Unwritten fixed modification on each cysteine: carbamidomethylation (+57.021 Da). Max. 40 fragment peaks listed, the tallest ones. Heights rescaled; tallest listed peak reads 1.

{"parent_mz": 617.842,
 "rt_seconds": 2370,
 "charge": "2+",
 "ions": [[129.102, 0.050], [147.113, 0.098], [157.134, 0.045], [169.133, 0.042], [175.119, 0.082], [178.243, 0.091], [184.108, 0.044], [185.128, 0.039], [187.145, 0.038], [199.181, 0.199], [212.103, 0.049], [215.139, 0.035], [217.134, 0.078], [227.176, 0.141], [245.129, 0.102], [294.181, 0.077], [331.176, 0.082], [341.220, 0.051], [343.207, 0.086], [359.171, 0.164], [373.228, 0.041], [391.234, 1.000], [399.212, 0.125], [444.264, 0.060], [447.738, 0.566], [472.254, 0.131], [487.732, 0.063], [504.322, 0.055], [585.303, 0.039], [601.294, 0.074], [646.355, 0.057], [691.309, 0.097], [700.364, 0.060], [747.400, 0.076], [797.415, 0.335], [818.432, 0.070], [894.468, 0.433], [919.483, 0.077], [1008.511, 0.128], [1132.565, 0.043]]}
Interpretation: LLNPPVEEPAR - confident
PTMs: none | Formula: C55H91N15O17 | Theoretical neutral mass: 1233.6717 Da | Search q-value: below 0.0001 | Source protein: Riboflavin synthase (Moth_0916, Q2RK06) | Protein positions: 192-202 | Protein's organism: Moorella thermoacetica | Stretches of unproven order: P9-A10
Peak identities:
175.12: y1 +R
343.21: y3 +PA
472.25: y4 +E
601.29: y5 +E
700.36: y6 +V
797.42: y7 +P
399.21: y7^2+
894.47: y8 +P
447.74: y8^2+
1008.51: y9 +N
227.18: b2 +LL
341.22: b3 +N
199.18: a2
184.11: NP-28 internal
212.10: NP internal
294.18: PPV internal

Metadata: Source species: Moorella thermoacetica ATCC 39073. Recorded for this sample: strain: ATCC 39073. Proteins were digested with trypsin. Fragment spectra were generated by HCD and measured on Orbitrap Fusion Lumos.